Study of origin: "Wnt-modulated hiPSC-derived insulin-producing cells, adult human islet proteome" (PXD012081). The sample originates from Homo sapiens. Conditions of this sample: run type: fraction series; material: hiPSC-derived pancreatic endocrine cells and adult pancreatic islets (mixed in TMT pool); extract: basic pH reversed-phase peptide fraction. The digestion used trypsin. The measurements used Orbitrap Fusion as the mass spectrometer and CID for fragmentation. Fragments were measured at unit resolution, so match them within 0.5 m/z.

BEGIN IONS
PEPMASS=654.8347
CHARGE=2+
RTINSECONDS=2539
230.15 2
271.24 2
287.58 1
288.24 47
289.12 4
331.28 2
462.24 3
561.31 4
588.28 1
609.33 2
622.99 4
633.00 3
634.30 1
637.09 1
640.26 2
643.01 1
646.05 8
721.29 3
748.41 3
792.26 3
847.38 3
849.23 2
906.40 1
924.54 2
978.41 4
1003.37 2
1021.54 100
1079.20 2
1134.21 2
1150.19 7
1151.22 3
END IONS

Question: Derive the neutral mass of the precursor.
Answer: Evaluating 2 × (m/z − 1.00728) gives 1307.655 Da.

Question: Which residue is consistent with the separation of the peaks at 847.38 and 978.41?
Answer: Gap: 131.03 | Match: methionine (M) | Residue mass: 131.04

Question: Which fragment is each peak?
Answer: y2-NH3 = 271.24 | y2 = 288.24 | b2 = 462.24 | b3 = 561.31 | p-H2O²⁺ = 646.05 | b4 = 721.29 | y7 = 748.41 | b5 = 792.26 | y8 = 847.38 | b7 = 906.40 | y9 = 978.41 | b8-H2O = 1003.37 | b8 = 1021.54

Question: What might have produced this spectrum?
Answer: [TMT6plex]-TMVC[Carbamidomethyl]AGGDIR
Conf.: 99%

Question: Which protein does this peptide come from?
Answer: Chymotrypsin-like elastase family member 3B (CELA3B, P08861), residues 201 to 210.

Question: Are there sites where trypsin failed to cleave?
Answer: None.